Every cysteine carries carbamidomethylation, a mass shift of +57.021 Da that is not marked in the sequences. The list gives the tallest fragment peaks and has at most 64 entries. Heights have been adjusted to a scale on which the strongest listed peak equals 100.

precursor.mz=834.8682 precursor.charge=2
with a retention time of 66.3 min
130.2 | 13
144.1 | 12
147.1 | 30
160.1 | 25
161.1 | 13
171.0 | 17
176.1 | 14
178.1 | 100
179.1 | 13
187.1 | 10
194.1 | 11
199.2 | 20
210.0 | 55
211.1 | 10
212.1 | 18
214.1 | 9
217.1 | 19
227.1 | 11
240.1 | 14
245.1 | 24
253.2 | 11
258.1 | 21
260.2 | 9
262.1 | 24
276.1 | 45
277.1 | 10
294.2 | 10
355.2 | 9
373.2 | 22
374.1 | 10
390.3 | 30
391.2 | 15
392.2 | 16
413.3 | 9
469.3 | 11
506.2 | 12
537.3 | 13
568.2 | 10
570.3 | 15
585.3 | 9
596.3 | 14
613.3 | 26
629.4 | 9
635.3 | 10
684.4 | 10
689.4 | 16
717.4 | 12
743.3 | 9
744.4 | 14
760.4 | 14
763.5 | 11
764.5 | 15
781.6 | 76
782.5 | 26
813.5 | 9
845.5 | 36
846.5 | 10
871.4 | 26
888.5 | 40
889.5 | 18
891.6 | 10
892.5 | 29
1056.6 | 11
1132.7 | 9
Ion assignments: 147.1 (y1), 276.1 (y2), 390.3 (y3), 537.3 (y4), 684.4 (y5), 781.6 (y6), 1056.6 (y8), 613.3 (b5), 760.4 (b6), 888.5 (b7), 892.5 (y7-NH3), 214.1 (b2-H2O), 871.4 (b7-NH3), 585.3 (a5), 782.5 (y6 13C), 889.5 (b7 13C)
Top hit: (carb)-TSEDHFQPFFNEK [85%]; or another sequence or form [15%]
Molecular formula: C75H101N19O25
Mass error: +0.1 ppm
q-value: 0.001
Observed mass: 1667.722 Da
Stretches of unproven order: T1-H5

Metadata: The digestion used trypsin. Ion dissociation was performed by HCD. Low-resolution MS/MS; allow 0.5 m/z on fragment masses.